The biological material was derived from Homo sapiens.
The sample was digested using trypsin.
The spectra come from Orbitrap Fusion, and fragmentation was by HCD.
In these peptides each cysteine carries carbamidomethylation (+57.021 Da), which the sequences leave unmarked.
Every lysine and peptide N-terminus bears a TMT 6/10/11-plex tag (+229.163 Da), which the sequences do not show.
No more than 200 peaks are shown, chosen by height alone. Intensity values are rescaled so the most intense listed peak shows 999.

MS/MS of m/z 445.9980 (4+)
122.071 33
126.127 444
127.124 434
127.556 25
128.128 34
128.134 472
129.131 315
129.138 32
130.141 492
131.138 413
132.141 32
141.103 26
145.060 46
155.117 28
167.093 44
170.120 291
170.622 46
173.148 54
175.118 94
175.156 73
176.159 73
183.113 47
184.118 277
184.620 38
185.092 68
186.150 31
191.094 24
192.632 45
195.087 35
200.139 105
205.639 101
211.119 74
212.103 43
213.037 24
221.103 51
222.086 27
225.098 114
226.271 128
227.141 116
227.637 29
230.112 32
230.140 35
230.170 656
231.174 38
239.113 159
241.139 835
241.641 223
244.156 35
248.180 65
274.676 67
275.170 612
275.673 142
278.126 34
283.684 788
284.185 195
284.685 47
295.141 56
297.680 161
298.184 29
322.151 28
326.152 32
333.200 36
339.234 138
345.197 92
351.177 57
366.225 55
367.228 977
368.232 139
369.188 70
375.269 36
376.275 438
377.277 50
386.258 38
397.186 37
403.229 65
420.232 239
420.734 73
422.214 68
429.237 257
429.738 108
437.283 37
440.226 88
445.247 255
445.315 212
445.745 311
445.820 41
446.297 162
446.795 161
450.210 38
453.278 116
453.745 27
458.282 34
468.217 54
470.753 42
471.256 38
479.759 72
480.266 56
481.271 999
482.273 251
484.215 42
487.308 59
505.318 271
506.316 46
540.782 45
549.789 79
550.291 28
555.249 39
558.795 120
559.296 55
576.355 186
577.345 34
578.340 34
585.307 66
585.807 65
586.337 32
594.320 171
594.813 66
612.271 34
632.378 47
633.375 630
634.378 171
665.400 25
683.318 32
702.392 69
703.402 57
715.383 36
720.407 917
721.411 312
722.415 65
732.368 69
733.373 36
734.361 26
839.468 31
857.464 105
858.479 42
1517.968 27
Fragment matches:
tag reporter	126.13
tag reporter	127.12
tag reporter	128.13
tag reporter	128.13
tag reporter	129.13
tag reporter	129.14
tag reporter	130.14
tag reporter	131.14
tag reporter M+1	132.14
internal-SG	145.06
b1^2	184.12
b1^2 M+1	184.62
internal-TH-CO	211.12
internal-AGT-H2O	212.10
internal-TH-H2O	221.10
internal-HS	225.10
internal-AGT	230.11
tag ion	230.17
tag ion M+1	231.17
internal-TH	239.11
b2^2	241.14
b2^2 M+1	241.64
y2-H2O^2	244.16
b3^2	297.68
b3^2 M+1	298.18
b4^2	333.20
a1	339.23
b1	367.23
b1 M+1	368.23
y1	376.28
y1 M+1	377.28
internal-GTTH	397.19
b6-H2O^2	403.23
y6-H2O^2	420.23
y6-H2O^2 M+1	420.73
y6^2	429.24
y6^2 M+1	429.74
a2	453.28
y7-H2O^2	470.75
y7-H2O^2 M+1	471.26
y7^2	479.76
b2	481.27
b2 M+1	482.27
y2-H2O	487.31
y2	505.32
y9-H2O^2	549.79
y9-H2O^2 M+1	550.29
y9^2	558.80
y9^2 M+1	559.30
y3	576.36
y10-H2O^2	585.31
y10-H2O^2 M+1	585.81
y4	633.38
y4 M+1	634.38
y5-H2O	702.39
y5	720.41
y5 M+1	721.41
y5 M+2	722.42
y6	857.46
Candidate: HNIAGTTHSGAEK [firm]
Modifications: only the fixed ones
Elemental formula: C70[13C]8H127N21[15N]2O24
Mass error: -0.3 ppm
Matched intensity: 66%
From protein: Tyrosine-protein phosphatase non-receptor type 12 (PTPN12, Q05209)